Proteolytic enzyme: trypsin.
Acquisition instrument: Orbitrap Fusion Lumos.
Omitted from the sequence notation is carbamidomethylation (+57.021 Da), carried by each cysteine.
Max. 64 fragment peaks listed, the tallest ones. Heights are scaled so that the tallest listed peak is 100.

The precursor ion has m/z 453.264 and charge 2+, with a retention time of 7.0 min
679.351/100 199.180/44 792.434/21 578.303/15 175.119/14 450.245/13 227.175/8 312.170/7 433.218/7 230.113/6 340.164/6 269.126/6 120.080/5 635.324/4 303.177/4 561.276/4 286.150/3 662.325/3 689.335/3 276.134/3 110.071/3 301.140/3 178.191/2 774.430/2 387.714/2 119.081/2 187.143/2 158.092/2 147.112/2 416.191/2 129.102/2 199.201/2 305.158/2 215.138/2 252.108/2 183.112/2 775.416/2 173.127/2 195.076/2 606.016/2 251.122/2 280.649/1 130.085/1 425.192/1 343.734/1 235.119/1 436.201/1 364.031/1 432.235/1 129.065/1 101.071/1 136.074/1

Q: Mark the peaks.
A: y1 175.12 | y2 303.18 | y3 450.25 | y4 578.30 | y5 679.35 | y6 792.43 | b2 227.18 | y1-NH3 158.09 | y2-NH3 286.15 | y3-H2O 432.24 | y3-NH3 433.22 | y4-NH3 561.28 | y5-NH3 662.33 | y6-H2O 774.43 | y6-H2O^2+ 387.71 | a2 199.18 | internal-IT-CO 187.14 | internal-IT 215.14 | internal-TQ 230.11 | internal-QF 276.13 | imm. Q 101.07 | imm. F 120.08

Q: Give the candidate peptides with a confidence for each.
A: IITQFQR
Confidence: 99%

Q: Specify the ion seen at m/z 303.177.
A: The signal at m/z 303.177 is annotated y2: the last 2 residues (QR), charge 1+.

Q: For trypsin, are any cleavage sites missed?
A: No.